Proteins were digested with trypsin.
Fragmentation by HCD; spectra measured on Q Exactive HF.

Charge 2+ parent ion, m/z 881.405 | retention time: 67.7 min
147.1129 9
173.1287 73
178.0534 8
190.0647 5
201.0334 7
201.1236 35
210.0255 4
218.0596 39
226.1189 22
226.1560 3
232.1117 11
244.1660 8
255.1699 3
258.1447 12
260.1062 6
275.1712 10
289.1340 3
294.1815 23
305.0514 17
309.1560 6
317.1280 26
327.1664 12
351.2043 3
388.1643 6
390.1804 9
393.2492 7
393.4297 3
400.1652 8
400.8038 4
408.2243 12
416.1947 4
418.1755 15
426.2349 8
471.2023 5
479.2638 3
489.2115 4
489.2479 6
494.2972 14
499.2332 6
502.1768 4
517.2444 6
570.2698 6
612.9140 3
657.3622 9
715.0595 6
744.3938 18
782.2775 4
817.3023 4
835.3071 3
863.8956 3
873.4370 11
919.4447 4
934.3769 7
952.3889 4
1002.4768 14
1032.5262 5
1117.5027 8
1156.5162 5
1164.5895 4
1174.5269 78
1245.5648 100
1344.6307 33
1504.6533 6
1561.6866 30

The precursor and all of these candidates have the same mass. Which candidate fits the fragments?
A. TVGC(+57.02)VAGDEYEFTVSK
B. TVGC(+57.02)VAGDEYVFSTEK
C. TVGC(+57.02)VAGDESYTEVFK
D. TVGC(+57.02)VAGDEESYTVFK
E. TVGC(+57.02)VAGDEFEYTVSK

Option D. Matched ions (b and y): 13 for A, 13 for B, 15 for C, 18 for D and 13 for E.

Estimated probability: 99%
Matched peaks:
147.11: y1
173.13: a2
190.06: internal-GC(+57.02)-CO
201.12: b2
218.06: internal-GC(+57.02)
232.11: internal-C(+57.02)V-CO
258.14: b3
260.11: internal-C(+57.02)V
294.18: y2
317.13: internal-VGC(+57.02)
388.16: internal-GC(+57.02)VA
390.18: a4
393.25: y3
400.17: b4-H2O
416.19: internal-VGC(+57.02)V
418.18: b4
489.25: a5
494.30: y4
499.23: b5-H2O
517.24: b5
570.27: b6-H2O
657.36: y5
744.39: y6
873.44: y7
1002.48: y8
1117.50: y9
1156.52: y10-H2O
1174.53: y10
1245.56: y11
1344.63: y12
1504.65: y13
1561.69: y14